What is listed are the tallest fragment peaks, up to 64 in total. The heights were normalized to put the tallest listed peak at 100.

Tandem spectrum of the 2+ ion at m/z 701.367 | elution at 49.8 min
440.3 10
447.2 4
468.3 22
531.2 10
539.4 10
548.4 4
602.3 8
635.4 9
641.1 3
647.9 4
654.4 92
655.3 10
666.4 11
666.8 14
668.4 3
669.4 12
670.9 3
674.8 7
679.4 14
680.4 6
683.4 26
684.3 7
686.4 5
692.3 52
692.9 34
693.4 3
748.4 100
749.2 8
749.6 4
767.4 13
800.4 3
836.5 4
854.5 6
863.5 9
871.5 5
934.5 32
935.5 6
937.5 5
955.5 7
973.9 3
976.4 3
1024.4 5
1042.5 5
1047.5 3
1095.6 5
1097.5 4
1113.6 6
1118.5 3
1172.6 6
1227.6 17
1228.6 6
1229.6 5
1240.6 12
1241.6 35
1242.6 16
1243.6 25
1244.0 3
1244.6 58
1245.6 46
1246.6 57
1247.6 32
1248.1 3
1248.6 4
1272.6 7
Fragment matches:
447.2 y4
548.4 y5 +T
635.4 y6 +S
748.4 y7 +L
863.5 y8 +D
934.5 y9 +A
468.3 b1 +[+304.2071]-Y
539.4 b2 +A
654.4 b3 +D
767.4 b4 +L
854.5 b5 +S
955.5 b6 +T
1042.5 b7 +S
1113.6 b8 +A
1227.6 b9 +N
531.2 y5-NH3
836.5 b5-H2O
937.5 b6-H2O
1095.6 b8-H2O
440.3 a1
692.3 prec-H2O++
655.3 b3 M+1
935.5 y9 M+1
1228.6 b9 M+1
Best hit: [+304.2071]-YADLSTSANR
Estimated probability: 99%
PTMs: a TMTpro tag on the N-terminus; Elemental formula: C53[13C]7H97N15[15N]2O21; Explained intensity: 47%; Bonds covered: 9 of 9; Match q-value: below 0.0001; Observed mass: 1400.719 Da; Order not fixed by the main ion series: none

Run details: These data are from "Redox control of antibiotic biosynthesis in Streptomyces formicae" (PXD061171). Sample source (organism): Streptomyces formicae. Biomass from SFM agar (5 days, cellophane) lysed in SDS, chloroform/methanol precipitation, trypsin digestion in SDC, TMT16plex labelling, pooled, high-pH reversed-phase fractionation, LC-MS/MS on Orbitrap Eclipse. Recorded for this sample: material: whole-cell biomass; medium: SFM agar; time: 5 days growth. Peptides were generated by digestion with trypsin. For these measurements the instrument was Orbitrap Eclipse and fragmentation was done by CID. Expect fragment mass errors of up to 0.5 m/z.